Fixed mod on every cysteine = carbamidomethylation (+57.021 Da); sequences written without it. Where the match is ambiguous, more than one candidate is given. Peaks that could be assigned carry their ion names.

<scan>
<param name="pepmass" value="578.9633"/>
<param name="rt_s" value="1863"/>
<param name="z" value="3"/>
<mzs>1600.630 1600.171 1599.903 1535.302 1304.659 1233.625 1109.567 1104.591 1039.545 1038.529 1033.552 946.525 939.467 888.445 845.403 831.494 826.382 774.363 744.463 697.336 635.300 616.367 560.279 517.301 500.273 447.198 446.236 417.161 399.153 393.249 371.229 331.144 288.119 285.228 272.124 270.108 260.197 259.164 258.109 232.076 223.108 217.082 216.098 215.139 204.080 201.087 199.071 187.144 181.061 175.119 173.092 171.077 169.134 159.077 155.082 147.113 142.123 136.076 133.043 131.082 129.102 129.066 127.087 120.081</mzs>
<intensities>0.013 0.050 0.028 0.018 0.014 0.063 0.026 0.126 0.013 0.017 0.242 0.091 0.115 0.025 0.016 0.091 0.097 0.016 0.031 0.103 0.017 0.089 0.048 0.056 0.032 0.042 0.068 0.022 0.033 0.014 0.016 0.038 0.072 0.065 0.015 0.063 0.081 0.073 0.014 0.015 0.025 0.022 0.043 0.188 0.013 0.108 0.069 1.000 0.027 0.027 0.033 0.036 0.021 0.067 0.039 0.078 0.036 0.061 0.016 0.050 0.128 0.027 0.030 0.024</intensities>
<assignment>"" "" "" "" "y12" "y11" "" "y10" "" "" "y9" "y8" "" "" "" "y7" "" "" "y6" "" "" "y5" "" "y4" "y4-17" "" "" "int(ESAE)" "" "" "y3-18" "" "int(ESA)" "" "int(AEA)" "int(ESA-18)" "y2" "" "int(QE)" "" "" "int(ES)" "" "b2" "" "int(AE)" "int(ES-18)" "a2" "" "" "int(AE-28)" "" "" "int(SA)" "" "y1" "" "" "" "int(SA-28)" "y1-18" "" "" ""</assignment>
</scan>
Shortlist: {"TLESAEASDSKVQELK": "confident"}
Theoretical neutral mass: 1733.8683 Da
Precursor error: -0.1 ppm
Backbone bonds with an ion: 12 of 15
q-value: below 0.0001
Source protein: Signal recognition particle subunit SRP72 (A0A5K4F242)
Location: 96-111
Species: Schistosoma mansoni
Neutral mass: 1733.868 Da
Stretches of unproven order: T1-L2, E3-S4, Q13-E14
Further peaks fit a co-eluting peptide: TNSYCAVIEHNPSSR (3+, m/z 578.93): 175.119 y1, 216.098 b2, 446.236 y4, 560.279 y5, 697.336 y6, 826.382 y7, 939.467 y8, 1038.529 y9, 1109.567 y10

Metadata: Organism of origin: Schistosoma mansoni. Experimental condition: material: esophageal fragment; time: adult, 45 days after mouse infection. The digest was prepared with trypsin.